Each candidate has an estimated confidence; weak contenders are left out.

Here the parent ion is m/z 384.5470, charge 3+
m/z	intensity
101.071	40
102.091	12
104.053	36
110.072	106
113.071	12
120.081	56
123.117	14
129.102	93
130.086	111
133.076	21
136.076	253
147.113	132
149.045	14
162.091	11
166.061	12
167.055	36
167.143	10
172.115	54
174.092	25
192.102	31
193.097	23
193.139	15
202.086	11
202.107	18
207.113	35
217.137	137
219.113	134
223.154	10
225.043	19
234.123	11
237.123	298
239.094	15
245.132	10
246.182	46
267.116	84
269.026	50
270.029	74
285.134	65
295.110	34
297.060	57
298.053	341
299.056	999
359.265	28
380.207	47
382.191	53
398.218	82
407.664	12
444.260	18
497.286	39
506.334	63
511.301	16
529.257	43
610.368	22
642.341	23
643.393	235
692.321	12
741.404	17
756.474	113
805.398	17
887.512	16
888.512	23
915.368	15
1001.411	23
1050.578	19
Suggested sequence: TYMIHFLVK, 0.99
Modifications: none; Chemical formula: C56H86N12O12S; Explained intensity: 41%; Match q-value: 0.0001; Protein match: Basal cell adhesion molecule isoform 1 precursor (bcam, A0AB13A3N4); Protein positions: 192-200; Neutral mass: 1150.619 Da; Residues whose order the peaks leave open: none
What each peak is: {"104.053": "imm M", "110.072": "imm H", "120.081": "imm F", "129.102": "y1-18", "130.086": "y1-17", "136.076": "imm Y", "147.113": "y1", "237.123": "a2", "246.182": "y2", "359.265": "y3", "382.191": "int(MIH)", "398.218": "int(IHF)", "444.260": "y7(2+)", "497.286": "int(HFLV)", "506.334": "y4", "511.301": "int(IHFL)", "529.257": "int(MIHF)", "643.393": "y5", "756.474": "y6", "887.512": "y7", "1050.578": "y8"}

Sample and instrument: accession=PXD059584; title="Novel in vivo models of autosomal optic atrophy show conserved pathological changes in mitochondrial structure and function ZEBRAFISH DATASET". In terms of species, the sample is from Danio rerio. Sample conditions: material: larval heads. The sample was digested using trypsin. Instrument | Q Exactive. Fragment peaks have been charge-reduced to 1+ wherever their charge could be determined.